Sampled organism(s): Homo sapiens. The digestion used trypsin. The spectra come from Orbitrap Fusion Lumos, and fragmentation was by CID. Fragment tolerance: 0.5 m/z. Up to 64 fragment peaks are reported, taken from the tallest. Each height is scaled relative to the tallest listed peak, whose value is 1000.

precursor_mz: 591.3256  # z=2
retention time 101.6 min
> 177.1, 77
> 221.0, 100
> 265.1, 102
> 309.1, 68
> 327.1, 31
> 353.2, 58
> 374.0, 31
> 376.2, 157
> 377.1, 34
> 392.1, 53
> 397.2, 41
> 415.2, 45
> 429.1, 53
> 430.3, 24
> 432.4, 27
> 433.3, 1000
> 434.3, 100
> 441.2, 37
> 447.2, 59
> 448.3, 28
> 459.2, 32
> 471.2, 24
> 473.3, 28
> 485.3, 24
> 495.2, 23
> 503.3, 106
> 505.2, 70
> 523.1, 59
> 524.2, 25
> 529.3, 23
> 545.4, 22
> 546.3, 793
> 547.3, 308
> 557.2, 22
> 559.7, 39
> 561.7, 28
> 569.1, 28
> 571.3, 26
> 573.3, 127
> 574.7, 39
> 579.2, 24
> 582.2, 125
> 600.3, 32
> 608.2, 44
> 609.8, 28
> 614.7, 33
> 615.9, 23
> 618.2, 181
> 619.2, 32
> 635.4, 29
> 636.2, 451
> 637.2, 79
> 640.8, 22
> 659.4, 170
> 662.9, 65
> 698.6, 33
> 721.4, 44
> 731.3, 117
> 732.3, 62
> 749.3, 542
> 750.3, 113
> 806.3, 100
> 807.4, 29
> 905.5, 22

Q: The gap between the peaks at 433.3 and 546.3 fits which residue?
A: They sit 113.0 apart, and that matches leucine or isoleucine (L/I) (residue mass 113.1).

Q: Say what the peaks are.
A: y1 376.2 | y1 iso1 377.1 | b3 392.1 | y2-H2O 415.2 | y2 433.3 | y2 iso1 434.3 | b4-H2O 505.2 | b4 523.1 | b4 iso1 524.2 | y3-NH3 529.3 | y3 546.3 | y3 iso1 547.3 | parent-H2O^2+ 582.2 | a5 608.2 | b5-H2O 618.2 | b5-H2O iso1 619.2 | b5 636.2 | b5 iso1 637.2 | y4 659.4 | b6-H2O 731.3 | b6-H2O iso1 732.3 | b6 749.3 | b6 iso1 750.3 | b7 806.3 | b7 iso1 807.4 | y6 905.5

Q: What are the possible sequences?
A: EFDMILGK[+229.1629]
Confidence: 99%

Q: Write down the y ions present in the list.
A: y1, y2, y3, y4 and y6.

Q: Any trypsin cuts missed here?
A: Zero missed sites.

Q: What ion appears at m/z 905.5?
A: Ion: y6. m/z: 905.5. Corresponds to the last 6 residues (DMILGK), charge 1+.